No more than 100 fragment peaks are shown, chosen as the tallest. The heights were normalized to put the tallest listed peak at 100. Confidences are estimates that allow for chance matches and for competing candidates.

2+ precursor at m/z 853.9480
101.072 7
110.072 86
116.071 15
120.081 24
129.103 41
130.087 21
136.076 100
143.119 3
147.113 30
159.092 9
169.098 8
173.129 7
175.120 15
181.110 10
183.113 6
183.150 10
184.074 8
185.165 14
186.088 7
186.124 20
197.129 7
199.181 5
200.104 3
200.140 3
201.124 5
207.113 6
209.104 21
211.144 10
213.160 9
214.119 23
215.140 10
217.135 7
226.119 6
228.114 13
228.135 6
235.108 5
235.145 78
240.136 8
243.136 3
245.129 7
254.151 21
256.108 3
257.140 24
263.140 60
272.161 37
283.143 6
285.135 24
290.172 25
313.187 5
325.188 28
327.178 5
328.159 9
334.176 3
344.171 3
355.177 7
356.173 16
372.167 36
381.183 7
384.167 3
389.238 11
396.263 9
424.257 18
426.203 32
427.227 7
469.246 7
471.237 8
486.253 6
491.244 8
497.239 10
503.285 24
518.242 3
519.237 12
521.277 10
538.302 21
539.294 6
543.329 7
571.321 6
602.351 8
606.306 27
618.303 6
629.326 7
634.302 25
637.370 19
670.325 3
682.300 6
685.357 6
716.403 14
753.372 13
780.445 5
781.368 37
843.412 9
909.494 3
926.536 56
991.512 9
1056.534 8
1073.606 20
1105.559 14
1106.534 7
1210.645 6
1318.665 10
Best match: YVYAHFPINVNVE(+14.02)K
P(correct): 0.90
PTMs: methylation on E13
Chemical formula: C82H119N19O21
Calculated mass: 1705.8828 Da
Explained intensity: 78%
Bond coverage: 11 of 13
From protein: 60S ribosomal protein L9 (NCU02744, Q7SGA6)
Position in protein: 92-105
Protein's organism: Neurospora crassa
Precursor neutral mass: 1705.881 Da
Fragment annotation: 147.113 y1+ +K, 290.172 y2+ +E(+14.02), 389.238 y3+ +V, 503.285 y4+ +N, 602.351 y5+ +V, 716.403 y6+ +N, 926.536 y8+ +PI, 1073.606 y9+ +F, 1210.645 y10+ +H, 263.140 b2+ +YV, 426.203 b3+ +Y, 497.239 b4+ +A, 634.302 b5+ +H, 781.368 b6+ +F, 991.512 b8+ +PI, 1105.559 b9+ +N, 1318.665 b11+ +VN, 129.103 y1-H2O+, 130.087 y1-NH3+, 272.161 y2-H2O+, 486.253 y4-NH3+, 909.494 y8-NH3+, 245.129 b2-H2O+, 235.145 a2+, 469.246 a4+, 606.306 a5+, 753.372 a6+, 181.110 AH-CO internal, 183.150 PI-CO internal, 186.124 NV-CO internal, 200.140 IN-CO internal, 207.113 YA-CO internal, 209.104 AH internal, 211.144 PI internal, 214.119 NV internal, 215.140 VE(+14.02)-CO internal, 228.135 IN internal, 235.108 YA internal, 243.136 VE(+14.02) internal, 257.140 HF-CO internal, 285.135 HF internal, 313.187 VNV internal, 325.188 PIN internal, 334.176 VYA internal, 356.173 AHF internal, 372.167 YAH internal, 424.257 PINV internal, 471.237 VYAH internal, 519.237 YAHF internal, 538.302 PINVN internal, 637.370 PINVNV internal, 110.072 imm H, 120.081 imm F, 136.076 imm Y

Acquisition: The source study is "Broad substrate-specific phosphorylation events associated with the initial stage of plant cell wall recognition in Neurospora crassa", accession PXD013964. The specimen is from Neurospora crassa. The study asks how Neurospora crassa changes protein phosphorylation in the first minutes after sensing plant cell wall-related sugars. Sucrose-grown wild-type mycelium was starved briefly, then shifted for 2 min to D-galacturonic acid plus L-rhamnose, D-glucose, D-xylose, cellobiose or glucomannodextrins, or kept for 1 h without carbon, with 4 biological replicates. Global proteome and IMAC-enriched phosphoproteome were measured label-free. Experimental condition: strain: FGSC 2489; genotype: wild type; medium: Vogel's salts, pre-grown on 2% sucrose; treatment: cellobiose; dose: 0.5%; time: 2 minute. The protease here was trypsin. Which instrument? Q Exactive.